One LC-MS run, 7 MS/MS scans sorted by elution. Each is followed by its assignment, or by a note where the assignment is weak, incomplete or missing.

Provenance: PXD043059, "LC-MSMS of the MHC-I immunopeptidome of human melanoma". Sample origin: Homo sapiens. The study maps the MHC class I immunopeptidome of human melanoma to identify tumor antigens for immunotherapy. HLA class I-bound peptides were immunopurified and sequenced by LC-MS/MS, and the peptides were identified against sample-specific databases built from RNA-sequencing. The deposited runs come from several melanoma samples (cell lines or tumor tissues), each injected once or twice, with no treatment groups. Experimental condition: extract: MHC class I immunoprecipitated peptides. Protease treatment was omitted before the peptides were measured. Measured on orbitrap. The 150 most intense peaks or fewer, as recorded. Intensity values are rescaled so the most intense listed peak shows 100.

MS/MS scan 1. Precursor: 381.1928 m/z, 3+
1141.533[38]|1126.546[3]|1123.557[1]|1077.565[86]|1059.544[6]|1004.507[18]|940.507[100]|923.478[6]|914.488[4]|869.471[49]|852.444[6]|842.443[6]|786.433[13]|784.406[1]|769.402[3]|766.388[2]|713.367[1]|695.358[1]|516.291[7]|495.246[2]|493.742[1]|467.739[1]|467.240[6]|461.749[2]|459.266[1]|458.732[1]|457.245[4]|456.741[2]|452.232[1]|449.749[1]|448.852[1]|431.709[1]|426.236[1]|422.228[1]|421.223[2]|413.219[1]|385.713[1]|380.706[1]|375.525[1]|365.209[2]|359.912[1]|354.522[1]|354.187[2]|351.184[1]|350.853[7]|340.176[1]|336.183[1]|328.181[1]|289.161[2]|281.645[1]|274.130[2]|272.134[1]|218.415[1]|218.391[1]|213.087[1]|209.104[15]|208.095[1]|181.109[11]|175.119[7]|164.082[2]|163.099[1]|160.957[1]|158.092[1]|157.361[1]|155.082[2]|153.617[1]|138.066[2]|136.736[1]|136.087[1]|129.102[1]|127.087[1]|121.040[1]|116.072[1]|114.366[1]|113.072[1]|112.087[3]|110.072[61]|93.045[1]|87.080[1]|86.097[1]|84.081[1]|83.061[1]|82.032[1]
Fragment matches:
940.51,y10-CH4SO
110.07,immonium H
869.47,y9-CH4SO
1004.51,y10
209.10,b2
786.43,y8
181.11,a2
516.29,y5
175.12,y1
467.24,y9 2+
769.40,y8-NH3
112.09,immonium R-NH3
365.21,y7 2+
289.16,y2
459.27,y4
86.10,immonium L/I
158.09,y1-NH3
328.18,y6-NH3 2+
467.74,y9 2+ isotope
272.13,y2-NH3
458.73,y9-NH3 2+
Putative IDs: {"HAM(+15.99)GGRGGINR": "very high"}
PTMs: oxidation on M3
Molecular formula: C44H76N20O14S
Cleavages seen: 8 of 10
Taxon: Homo sapiens
Residues the ladder does not order: G5-R6, G8-I9

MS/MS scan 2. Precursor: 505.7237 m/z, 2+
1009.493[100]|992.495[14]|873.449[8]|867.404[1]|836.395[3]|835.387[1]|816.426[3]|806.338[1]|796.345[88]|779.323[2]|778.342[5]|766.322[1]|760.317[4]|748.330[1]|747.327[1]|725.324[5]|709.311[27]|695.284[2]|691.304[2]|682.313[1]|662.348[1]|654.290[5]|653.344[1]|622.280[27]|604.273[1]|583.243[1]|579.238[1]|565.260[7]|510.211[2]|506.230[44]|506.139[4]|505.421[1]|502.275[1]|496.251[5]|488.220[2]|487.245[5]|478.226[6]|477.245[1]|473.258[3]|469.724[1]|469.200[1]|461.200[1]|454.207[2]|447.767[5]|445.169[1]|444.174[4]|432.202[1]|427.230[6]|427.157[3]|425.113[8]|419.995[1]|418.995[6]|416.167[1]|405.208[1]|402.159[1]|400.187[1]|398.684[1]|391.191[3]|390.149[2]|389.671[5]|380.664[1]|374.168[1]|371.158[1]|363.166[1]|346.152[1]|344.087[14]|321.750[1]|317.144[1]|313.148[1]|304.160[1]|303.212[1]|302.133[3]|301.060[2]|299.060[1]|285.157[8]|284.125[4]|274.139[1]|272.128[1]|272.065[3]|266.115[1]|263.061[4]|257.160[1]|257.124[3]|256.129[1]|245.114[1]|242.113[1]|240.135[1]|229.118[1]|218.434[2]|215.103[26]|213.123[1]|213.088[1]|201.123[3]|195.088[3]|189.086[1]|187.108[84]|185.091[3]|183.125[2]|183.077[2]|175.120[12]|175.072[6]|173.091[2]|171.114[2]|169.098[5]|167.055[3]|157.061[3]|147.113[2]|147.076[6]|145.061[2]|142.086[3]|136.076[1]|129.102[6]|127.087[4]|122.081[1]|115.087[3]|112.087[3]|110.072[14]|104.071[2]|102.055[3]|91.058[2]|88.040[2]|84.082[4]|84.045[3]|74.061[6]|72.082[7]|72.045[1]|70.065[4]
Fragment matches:
796.35,y8
187.11,a2
622.28,y6
709.31,y7
215.10,b2
175.12,y1
565.26,y5
72.08,immonium V
147.08,int SS-CO
175.07,int SS
478.23,y4
778.34,y8-H2O
389.67,y8-H2O 2+
284.13,b3-H2O
112.09,immonium R-NH3
302.13,b3
84.05,immonium E-H2O
157.06,int SS-H2O
102.06,immonium E
391.19,y3
779.32,y8-NH3
88.04,a1
145.06,int SG
691.30,y7-H2O
304.16,y2
374.17,y3-NH3
461.20,y4-NH3
604.27,y6-H2O
274.14,a3
346.15,y7-H2O 2+
371.16,b4-H2O
Putative IDs: {"DVSSGSSSER": "very high"}
PTMs: none
Molecular formula: C37H63N13O20
Cleavages seen: 8 of 9
Taxon: Homo sapiens
Residues the ladder does not order: D1-V2

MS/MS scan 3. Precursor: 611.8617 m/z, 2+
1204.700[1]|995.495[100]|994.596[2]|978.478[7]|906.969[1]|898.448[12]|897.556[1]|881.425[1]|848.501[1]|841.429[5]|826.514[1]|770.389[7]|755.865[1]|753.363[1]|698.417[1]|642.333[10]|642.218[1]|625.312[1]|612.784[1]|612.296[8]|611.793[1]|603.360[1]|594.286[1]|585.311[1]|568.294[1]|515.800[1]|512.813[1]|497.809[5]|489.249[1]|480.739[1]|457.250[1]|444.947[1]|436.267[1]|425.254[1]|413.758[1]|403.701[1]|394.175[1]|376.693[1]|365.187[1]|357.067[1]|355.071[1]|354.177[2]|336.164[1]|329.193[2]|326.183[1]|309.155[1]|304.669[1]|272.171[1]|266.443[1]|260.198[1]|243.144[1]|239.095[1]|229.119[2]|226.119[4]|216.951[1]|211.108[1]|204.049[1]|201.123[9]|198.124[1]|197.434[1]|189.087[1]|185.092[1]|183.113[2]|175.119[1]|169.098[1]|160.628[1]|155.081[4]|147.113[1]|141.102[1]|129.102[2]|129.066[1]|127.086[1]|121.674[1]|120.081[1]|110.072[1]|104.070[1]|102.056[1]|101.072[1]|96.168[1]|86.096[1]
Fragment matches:
201.12,a2
497.81,y9 2+
229.12,b2
129.10,y1-H2O
994.60,y9
211.11,b2-H2O
110.07,immonium H
86.10,immonium L/I
698.42,y6
826.51,y7
897.56,y8
147.11,y1
260.20,y2
102.06,a1
413.76,y7 2+
304.67,b6-H2O 2+
603.36,prec-NH3 2+
Putative IDs: {"EVPAKTTHVLK": "low"}

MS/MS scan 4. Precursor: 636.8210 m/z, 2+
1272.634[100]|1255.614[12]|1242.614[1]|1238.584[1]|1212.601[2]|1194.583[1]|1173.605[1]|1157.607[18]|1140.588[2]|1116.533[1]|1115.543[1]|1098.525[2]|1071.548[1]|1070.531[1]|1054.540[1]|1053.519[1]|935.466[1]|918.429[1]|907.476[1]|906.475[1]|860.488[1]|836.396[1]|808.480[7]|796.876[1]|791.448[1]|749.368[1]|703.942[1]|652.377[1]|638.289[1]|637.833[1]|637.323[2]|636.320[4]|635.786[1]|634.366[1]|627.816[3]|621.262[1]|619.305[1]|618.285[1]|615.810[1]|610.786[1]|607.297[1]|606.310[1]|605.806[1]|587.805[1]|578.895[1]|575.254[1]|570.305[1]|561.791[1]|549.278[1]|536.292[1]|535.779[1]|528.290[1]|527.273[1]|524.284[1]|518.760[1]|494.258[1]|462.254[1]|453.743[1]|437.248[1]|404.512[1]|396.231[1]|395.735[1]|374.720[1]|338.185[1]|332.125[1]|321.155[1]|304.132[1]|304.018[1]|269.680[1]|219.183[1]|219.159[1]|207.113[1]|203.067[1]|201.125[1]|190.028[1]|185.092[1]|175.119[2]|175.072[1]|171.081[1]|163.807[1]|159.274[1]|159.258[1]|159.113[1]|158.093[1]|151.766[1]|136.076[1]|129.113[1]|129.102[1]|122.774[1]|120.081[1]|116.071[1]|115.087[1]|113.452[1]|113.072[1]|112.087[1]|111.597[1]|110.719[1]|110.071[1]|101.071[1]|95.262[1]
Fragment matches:
1272.63,prec
1157.61,y9
808.48,y6
627.82,prec-H2O 2+
175.12,y1
1140.59,y9-NH3
1098.53,b9
652.38,y5
524.28,y4
906.48,y7-NH3
120.08,immonium F
1070.53,a9
527.27,y8-NH3 2+
136.08,immonium Y
453.74,y7-NH3 2+
396.23,y6-NH3 2+
621.26,b5
158.09,y1-NH3
935.47,b8
791.45,y6-NH3
332.13,b3-H2O
112.09,immonium R-NH3
175.07,a2
321.16,y2-NH3
338.19,y2
836.40,b7
203.07,b2
570.31,y9-H2O 2+
437.25,y3
918.43,b8-NH3
462.25,y7 2+
634.37,y5-H2O
395.74,y6-H2O 2+
129.11,immonium R
907.48,y7-NH3 isotope
Putative IDs: {"DSFDRKSVYR": "high"}
PTMs: none
Molecular formula: C55H85N17O18
Cleavages seen: 9 of 9
Taxon: Homo sapiens
Residues the ladder does not order: none

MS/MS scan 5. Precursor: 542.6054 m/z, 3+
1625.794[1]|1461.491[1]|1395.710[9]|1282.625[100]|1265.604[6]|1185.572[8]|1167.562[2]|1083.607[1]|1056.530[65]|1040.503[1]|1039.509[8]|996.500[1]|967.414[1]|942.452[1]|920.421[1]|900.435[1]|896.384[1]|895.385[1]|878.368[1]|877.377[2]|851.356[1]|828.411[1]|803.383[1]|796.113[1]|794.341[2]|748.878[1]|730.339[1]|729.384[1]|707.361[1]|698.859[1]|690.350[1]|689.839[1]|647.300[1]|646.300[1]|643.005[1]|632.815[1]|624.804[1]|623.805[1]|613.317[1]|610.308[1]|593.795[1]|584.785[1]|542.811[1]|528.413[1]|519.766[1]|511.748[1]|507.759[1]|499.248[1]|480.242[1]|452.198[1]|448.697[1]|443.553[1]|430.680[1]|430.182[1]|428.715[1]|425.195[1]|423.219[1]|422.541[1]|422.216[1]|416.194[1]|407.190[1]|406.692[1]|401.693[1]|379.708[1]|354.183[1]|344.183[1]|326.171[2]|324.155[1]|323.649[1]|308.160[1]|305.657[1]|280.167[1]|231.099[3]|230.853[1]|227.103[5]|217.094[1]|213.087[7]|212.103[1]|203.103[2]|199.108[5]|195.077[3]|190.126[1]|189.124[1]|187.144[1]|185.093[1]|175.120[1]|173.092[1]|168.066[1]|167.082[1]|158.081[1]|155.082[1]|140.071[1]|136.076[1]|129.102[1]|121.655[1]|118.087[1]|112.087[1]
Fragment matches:
1282.63,y11
1056.53,y9
1395.71,y12
1185.57,y10
1039.51,y9-NH3
213.09,b2-H2O
1265.60,y11-NH3
227.10,int PE
199.11,int PE-CO
231.10,b2
326.17,b3-H2O
1167.56,y10-H2O
203.10,a2
175.12,y1
480.24,y8 2+
1625.79,prec
632.82,y11-H2O 2+
519.77,y9-H2O 2+
613.32,y5-NH3
212.10,int PN
112.09,immonium R-NH3
942.45,y8-NH3
828.41,y7-NH3
324.16,int PEP
748.88,y13 2+
689.84,y12-NH3 2+
344.18,b3
379.71,y6 2+
Putative IDs: {"ETLPEPNSQGQRNR": "high"}
PTMs: none
Molecular formula: C65H108N24O25
Cleavages seen: 8 of 13
Taxon: Homo sapiens
Residues the ladder does not order: N7-S8, Q9-N13

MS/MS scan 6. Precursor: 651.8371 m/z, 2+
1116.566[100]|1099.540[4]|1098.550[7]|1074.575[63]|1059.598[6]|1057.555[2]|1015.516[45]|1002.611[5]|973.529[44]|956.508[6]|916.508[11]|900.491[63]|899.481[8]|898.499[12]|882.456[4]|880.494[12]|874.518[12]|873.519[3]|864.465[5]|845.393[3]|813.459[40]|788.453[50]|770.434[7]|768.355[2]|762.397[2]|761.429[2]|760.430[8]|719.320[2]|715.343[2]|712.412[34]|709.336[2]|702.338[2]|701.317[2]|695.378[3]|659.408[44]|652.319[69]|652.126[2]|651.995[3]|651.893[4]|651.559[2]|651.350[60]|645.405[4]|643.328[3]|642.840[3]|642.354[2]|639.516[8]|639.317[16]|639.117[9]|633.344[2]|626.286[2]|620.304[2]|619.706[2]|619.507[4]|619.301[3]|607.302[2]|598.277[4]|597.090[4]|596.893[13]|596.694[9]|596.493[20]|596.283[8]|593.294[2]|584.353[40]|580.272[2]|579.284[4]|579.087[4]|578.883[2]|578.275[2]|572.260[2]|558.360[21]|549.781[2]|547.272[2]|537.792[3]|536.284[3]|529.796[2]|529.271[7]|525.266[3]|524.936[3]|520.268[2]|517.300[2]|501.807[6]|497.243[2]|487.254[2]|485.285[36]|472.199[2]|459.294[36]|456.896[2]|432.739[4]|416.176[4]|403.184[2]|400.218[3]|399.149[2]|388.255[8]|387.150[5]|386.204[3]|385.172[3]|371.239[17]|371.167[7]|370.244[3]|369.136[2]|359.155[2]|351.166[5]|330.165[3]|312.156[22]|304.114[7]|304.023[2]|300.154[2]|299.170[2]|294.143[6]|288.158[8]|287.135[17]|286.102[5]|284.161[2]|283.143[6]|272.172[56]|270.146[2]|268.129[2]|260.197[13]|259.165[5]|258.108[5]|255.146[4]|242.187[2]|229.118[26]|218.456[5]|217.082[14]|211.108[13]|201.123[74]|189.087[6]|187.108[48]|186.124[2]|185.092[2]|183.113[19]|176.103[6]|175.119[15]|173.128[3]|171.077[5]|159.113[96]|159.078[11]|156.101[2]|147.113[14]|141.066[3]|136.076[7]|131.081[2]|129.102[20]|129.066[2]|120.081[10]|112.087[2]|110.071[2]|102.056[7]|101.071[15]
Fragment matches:
1116.57,y10
159.11,a2
201.12,int VT
900.49,y8
272.17,y2
187.11,b2
1015.52,y9
813.46,y7
584.35,y5
485.29,y4
712.41,y6
183.11,int VT-H2O
371.24,y3
101.07,immonium Q
175.12,y1
217.08,int TD
288.16,b3
1098.55,y10-H2O
304.11,int TDS
189.09,int ST
286.10,int TDS-H2O
171.08,int ST-H2O
255.15,y2-NH3
695.38,y6-NH3
385.17,b4-H2O
643.33,prec-NH3 2+
173.13,int VT-CO
403.18,b4
719.32,b7
270.15,b3-H2O
549.78,y10-H2O 2+
112.09,immonium R-NH3
701.32,b7-H2O
Putative IDs: {"SVTDSTQVNVPR": "very high"}
PTMs: none
Molecular formula: C53H91N17O21
Cleavages seen: 10 of 11
Taxon: Homo sapiens
Residues the ladder does not order: S1-V2

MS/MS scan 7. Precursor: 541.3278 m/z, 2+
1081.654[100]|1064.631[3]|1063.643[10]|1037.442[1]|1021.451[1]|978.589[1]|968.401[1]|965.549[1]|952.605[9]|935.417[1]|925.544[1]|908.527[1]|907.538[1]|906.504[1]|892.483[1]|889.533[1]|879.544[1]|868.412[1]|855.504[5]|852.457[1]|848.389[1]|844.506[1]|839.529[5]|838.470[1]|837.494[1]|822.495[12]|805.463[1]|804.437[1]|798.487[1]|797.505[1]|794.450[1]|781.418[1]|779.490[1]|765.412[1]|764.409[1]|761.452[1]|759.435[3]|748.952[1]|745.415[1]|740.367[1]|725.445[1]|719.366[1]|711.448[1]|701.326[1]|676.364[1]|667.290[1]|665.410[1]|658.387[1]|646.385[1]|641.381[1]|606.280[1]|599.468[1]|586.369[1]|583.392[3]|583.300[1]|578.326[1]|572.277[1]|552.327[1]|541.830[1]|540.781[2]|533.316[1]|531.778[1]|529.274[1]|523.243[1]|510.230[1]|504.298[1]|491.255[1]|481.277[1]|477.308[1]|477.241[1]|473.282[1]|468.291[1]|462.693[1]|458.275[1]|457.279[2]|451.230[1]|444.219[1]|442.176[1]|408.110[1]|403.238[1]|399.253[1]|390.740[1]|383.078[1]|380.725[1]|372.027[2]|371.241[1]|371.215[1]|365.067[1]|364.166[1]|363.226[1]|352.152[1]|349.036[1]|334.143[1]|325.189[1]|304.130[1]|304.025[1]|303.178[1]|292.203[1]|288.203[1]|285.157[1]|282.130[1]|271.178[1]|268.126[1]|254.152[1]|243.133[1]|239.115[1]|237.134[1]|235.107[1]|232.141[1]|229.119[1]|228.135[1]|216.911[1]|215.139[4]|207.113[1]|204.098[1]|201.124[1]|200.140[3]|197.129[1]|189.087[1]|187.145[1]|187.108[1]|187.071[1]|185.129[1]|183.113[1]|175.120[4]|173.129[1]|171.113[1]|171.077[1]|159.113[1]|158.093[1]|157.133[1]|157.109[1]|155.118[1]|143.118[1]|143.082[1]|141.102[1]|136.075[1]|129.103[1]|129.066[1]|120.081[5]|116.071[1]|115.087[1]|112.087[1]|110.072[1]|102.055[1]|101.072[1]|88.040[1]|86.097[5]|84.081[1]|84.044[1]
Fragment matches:
1081.65,prec
822.50,y7-NH3
952.61,y8
86.10,immonium L/I
839.53,y7
215.14,a2
175.12,y1
879.54,a8
586.37,y5
907.54,b8
112.09,immonium R-NH3
794.45,b7
158.09,y1-NH3
101.07,immonium Q
243.13,b2
473.28,y4
84.04,immonium E-H2O
102.06,a1
665.41,int PRLGQL
288.20,y2
271.18,y2-NH3
552.33,int PRLGQ
157.11,y1-H2O
468.29,y8-NH3 2+
325.19,b6-NH3 2+
889.53,b8-H2O
363.23,y6-NH3 2+
725.45,y6-NH3
Putative IDs: {"EIPRLGQLR": "high"}
PTMs: none
Molecular formula: C47H84N16O13
Cleavages seen: 6 of 8
Taxon: Homo sapiens
Residues the ladder does not order: P3-R4, G6-Q7